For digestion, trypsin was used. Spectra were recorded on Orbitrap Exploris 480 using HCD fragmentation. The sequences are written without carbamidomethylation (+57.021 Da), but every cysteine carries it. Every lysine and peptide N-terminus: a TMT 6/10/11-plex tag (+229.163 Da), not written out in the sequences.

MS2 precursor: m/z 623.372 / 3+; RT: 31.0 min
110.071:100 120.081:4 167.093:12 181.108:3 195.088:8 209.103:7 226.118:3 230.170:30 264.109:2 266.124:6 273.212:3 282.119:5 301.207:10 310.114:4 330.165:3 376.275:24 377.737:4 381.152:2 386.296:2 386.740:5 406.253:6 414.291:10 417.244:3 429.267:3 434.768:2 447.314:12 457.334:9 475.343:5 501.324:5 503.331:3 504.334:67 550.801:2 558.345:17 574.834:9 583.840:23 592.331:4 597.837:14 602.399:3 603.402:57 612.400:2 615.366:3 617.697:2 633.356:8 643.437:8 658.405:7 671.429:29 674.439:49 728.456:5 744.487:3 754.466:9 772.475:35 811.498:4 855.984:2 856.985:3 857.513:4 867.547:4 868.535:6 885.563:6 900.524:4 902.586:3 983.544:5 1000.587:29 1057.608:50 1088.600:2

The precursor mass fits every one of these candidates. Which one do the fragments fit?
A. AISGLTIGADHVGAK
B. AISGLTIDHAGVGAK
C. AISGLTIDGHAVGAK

C, namely AISGLTIDGHAVGAK. In terms of matched b and y ions, the counts are 13 for A, 16 for B and 19 for C.

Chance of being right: 99%
Peak annotations: imm(H) at 110.07, int GH-CO at 167.09, int HA-CO at 181.11, int GH at 195.09, int HA at 209.10, tag ion at 230.17, int GHA at 266.12, a1 at 273.21, b1 at 301.21, int DGH at 310.11, int TID at 330.17, y1 at 376.28, int DGHA at 381.15, a2 at 386.30, y6 2+ at 406.25, b2 at 414.29, y2 at 447.31, b3 at 501.32, y3 at 504.33, b4 at 558.35, b10 2+ at 597.84, y4 at 603.40, precursor-NH3 3+ at 617.70, b11 2+ at 633.36, a5 at 643.44, b5 at 671.43, y5 at 674.44, a6 at 744.49, b6-H2O at 754.47, b6 at 772.48, y6 at 811.50, b7-H2O at 867.55, b7 at 885.56, y8 at 983.54, b8 at 1000.59, b9 at 1057.61